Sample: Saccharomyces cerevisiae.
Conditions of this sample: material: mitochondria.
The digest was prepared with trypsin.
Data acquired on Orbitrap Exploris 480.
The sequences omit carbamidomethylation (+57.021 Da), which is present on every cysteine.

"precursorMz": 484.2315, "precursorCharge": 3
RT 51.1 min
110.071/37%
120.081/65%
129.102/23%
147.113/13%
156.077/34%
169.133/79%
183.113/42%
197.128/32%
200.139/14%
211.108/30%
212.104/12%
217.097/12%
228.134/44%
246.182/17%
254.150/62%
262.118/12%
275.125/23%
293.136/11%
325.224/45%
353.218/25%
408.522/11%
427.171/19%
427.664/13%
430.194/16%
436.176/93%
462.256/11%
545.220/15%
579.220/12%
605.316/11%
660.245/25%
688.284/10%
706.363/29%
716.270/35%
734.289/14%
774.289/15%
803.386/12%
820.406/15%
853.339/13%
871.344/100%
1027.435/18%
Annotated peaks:
ion	m/z
y1	156.08
y2	293.14
y3	430.19
y4	545.22
y5	660.25
y6	774.29
y7	871.34
y7 2+	436.18
y9	1027.44
y11 3+	408.52
b2	228.13
y2-H2O	275.13
y7-H2O	853.34
y7-H2O 2+	427.17
y7-NH3 2+	427.66
b2-NH3	211.11
a2	200.14
internal-PV-CO	169.13
internal-PV	197.13
internal-NP	212.10
internal-PVG	254.15
internal-PVGV	353.22
internal-PNDDH	579.22
internal-PNDDHH	716.27
imm. H	110.07
Match: LNPVGVPNDDHHH
Confidence: 99%
Theoretical neutral mass: 1449.6749 Da
Bonds covered: 9 of 12
Protein match: Cytochrome c oxidase subunit 4, mitochondrial (COX4, P04037)
Measured neutral mass: 1449.673 Da
Order taken from the database: L1-N2, P3-V4, G5-V6